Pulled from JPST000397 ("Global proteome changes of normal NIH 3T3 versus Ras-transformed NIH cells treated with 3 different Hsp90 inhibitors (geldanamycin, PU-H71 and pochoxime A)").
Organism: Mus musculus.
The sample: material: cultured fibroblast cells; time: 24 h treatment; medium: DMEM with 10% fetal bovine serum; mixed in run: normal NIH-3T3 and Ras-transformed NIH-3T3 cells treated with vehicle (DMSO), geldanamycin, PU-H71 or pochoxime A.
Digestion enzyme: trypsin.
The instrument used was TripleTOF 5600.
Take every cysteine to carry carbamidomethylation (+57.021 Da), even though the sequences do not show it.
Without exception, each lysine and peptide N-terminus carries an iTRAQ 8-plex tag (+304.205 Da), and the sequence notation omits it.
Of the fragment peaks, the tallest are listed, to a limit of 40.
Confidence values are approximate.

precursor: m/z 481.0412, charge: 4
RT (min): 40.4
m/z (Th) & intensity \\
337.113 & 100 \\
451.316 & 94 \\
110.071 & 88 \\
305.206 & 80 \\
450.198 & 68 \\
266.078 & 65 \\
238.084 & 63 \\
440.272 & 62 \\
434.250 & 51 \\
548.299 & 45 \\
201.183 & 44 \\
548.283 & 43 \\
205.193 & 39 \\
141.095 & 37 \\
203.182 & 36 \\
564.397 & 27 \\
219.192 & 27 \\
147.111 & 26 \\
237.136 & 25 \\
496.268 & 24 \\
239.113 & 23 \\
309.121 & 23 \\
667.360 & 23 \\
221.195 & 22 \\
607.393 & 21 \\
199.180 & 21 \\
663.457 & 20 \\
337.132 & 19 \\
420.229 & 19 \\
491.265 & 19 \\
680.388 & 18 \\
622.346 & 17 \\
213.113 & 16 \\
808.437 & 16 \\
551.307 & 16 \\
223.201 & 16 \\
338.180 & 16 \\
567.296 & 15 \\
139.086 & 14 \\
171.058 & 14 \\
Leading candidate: EGGFLLVHTVLK, 0.90
Modifications: only the fixed ones | Error: -15.6 ppm | Matched intensity: 27% | Bond coverage: 7 of 11 | Organism: Mus musculus | Neutral mass: 1920.136 Da | Order taken from the database: F4-L5, L6-T9
Assigned peaks:
Imm-H 110.07
internal VHT 338.18
b1 434.25
y1 451.32
b2 491.27
b3 548.30
y2 564.40
y3 663.46
b5 808.44